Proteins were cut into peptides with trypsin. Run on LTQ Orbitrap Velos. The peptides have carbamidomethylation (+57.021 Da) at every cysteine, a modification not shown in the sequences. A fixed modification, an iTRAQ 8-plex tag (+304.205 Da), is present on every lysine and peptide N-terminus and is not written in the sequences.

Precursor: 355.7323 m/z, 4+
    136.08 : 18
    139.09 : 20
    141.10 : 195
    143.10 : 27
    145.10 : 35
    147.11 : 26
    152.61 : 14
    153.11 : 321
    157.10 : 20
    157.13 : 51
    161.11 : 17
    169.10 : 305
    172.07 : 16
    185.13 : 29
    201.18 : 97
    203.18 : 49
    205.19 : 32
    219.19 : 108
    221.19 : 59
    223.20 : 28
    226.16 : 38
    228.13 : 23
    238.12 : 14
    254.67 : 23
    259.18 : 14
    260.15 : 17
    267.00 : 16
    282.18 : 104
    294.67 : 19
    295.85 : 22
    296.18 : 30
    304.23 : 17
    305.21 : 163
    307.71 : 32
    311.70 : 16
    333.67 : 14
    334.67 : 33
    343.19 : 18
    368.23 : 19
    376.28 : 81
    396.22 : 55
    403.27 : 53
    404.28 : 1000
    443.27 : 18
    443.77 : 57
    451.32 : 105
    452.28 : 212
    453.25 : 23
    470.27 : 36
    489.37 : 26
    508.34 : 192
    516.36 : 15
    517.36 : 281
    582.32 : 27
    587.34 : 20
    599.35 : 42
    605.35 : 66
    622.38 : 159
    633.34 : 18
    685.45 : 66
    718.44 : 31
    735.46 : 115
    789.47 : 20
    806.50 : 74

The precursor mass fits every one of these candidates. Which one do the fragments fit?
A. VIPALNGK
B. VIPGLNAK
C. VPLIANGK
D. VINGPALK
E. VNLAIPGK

Answer: A
Looking at matched b and y ions, we get 13 for A, 6 for B, 8 for C, 5 for D and 5 for E.

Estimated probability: 0.99
Peak identities: 451.32 y1, 226.16 y1^2, 508.34 y2, 254.67 y2^2, 622.38 y3, 311.70 y3^2, 735.46 y4, 368.23 y4^2, 806.50 y5, 452.28 y6^2, 404.28 b1, 517.36 b2, 685.45 b4, 605.35 y3-17, 718.44 y4-17, 789.47 y5-17, 443.77 y6-17^2, 376.28 a1, 489.37 a2, 141.10 internal-PA-28, 157.13 internal-AL-28, 169.10 internal-PA, 172.07 internal-NG, 185.13 internal-AL, 228.13 internal-LN, 282.18 internal-IPA, 396.22 internal-PALN, 305.21 intact tag